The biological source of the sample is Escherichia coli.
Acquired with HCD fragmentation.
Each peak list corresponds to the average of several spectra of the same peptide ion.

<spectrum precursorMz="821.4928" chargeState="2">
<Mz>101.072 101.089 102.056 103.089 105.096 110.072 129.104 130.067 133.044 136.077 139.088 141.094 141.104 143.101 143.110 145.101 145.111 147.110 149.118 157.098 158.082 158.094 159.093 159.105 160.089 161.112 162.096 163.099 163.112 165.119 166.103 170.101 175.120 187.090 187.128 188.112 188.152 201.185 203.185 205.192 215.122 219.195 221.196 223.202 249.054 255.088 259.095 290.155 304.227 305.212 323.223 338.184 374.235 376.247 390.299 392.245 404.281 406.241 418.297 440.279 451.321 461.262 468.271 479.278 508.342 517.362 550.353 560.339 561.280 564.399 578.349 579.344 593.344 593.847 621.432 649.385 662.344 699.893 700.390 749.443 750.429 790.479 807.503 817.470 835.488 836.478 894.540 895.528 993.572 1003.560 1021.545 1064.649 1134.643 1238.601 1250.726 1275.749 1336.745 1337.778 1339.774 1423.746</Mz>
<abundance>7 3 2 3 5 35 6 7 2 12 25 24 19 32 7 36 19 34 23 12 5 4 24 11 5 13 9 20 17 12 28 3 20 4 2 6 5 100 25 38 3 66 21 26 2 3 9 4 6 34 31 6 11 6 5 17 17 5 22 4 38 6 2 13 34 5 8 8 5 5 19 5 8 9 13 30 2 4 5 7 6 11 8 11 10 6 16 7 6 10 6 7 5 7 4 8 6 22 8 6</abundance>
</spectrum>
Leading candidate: [iTRAQ8plex]-SSVAVSWIGK[iTRAQ8plex]
Assignment confidence: firm
Mods: an iTRAQ 8-plex tag on the N-terminus and an iTRAQ 8-plex tag on K10
Molecular formula: C61[13C]14H124N18[15N]2O20
Monoisotopic mass: 1640.9711 Da
Explained intensity: 25%
Protein's organism: Escherichia coli
Stretches of unproven order: none
Ion assignments: 451.321 [y1], 508.342 [y2], 621.432 [y3], 807.503 [y4], 894.540 [y5], 1064.649 [y7], 1250.726 [y9], 392.245 [b1], 479.278 [b2], 578.349 [b3], 649.385 [b4], 835.488 [b6], 1134.643 [b8], 790.479 [y4-NH3], 461.262 [b2-H2O], 560.339 [b3-H2O], 817.470 [b6-H2O], 1003.560 [b7-H2O], 550.353 [a3], 159.093 [immonium W], 305.212 [tag ion], 579.344 [b3+i], 836.478 [b6+i]